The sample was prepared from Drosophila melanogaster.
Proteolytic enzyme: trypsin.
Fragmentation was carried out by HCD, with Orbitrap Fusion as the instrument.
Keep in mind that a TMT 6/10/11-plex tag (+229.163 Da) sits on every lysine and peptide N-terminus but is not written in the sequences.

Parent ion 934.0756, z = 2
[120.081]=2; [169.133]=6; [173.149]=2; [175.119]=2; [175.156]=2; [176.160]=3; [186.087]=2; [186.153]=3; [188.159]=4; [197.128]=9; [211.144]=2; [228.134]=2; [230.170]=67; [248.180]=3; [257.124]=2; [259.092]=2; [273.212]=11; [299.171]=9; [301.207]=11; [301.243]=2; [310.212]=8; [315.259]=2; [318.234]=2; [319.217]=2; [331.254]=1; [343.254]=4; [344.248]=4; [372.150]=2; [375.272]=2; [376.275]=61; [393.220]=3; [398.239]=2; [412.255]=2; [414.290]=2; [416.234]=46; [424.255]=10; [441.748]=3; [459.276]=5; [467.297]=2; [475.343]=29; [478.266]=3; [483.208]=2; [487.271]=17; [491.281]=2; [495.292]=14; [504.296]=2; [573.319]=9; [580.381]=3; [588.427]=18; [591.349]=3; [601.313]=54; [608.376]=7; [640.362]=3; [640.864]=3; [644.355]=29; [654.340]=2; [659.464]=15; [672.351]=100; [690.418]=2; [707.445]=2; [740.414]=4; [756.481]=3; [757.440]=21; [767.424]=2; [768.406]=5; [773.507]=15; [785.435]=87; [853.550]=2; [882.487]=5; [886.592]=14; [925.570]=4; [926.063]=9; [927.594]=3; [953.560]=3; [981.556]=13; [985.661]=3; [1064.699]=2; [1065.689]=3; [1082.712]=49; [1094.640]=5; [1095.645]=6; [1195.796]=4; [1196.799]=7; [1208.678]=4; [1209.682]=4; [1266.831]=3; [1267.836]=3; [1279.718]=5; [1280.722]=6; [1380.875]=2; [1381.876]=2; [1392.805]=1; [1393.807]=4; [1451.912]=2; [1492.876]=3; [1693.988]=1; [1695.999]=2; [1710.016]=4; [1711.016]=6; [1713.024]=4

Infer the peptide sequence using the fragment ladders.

For precursor m/z 934.0756 and charge 2+: neutral mass 1866.137 Da.

y fragments, read from the C-terminus, starting with one water and one proton (19.018):
y1 376.275: +357.257 = K(+229.16)
y2 475.343: +99.068 = V
y3 588.427: +113.084 = L/I
y4 659.464: +71.037 = A
y5 773.507: +114.043 = N
y6 886.592: +113.085 = L/I
y7 985.661: +99.069 = V
y8 1082.712: +97.051 = P
y9 1195.796: +113.084 = L/I
y10 1266.831: +71.035 = A
y11 1380.875: +114.044 = N
y12 1451.912: +71.037 = A
MH+ - last y ion: 415.23 = possibly W, or A + D, or E + G, after taking off the terminal +229.16

Here is the b series, read from the N-terminus and starting from a proton (1.007):
b1 301.207: +300.200 = A with the terminal +229.16
b2 416.234: +115.027 = D
b3 487.271: +71.037 = A
b4 601.313: +114.042 = N
b5 672.351: +71.038 = A
b6 785.435: +113.084 = L/I
b7 882.487: +97.052 = P
b8 981.556: +99.069 = V
b9 1094.640: +113.084 = L/I
b10 1208.678: +114.038 = N
b11 1279.718: +71.040 = A
b12 1392.805: +113.087 = L/I
The last b ion falls 456.33 short of MH+ minus water, which corresponds to possibly K(+229.16) + V

The spectrum is assigned to ADANALPVLNALVK, calculated mass 1866.134 Da. The masses do not tell L from I, so that choice is not read from the ladders.

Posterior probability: 99%
Ion assignments: b5 at 672.351, b6 at 785.435, tag ion at 230.170, y1 at 376.275, b4 at 601.313, y8 at 1082.712, b2 at 416.234, a5 at 644.355, y2 at 475.343, a6 at 757.440, y3 at 588.427, b3 at 487.271, y5 at 773.507, y4 at 659.464, int. PVLNA at 495.292, y6 at 886.592, b8 at 981.556, a1 at 273.212, b1 at 301.207, int. PVLN at 424.255, a4 at 573.319, int. NAL at 299.171, int. PV at 197.128, int. LPV at 310.212, int. PVLNAL at 608.376, int. PV-CO at 169.133, b11 iso1 at 1280.722, b9 iso1 at 1095.645, a3 at 459.276, b9 at 1094.640, b7 at 882.487, b11 at 1279.718, b6-NH3 at 768.406, b10 iso1 at 1209.682, y9 at 1195.796, b10 at 1208.678, a8 at 953.560, y8-NH3 at 1065.689, y10 iso1 at 1267.836, y7 at 985.661, y10 at 1266.831, y5-NH3 at 756.481, int. DANA at 372.150, y12 at 1451.912, int. VLNA at 398.239, int. LN at 228.134, int. ANA at 257.124, int. LNAL at 412.255, int. AN at 186.087, int. LP at 211.144, b6-H2O at 767.424, b5-H2O at 654.340, y11 iso1 at 1381.876, y11 at 1380.875, b12 at 1392.805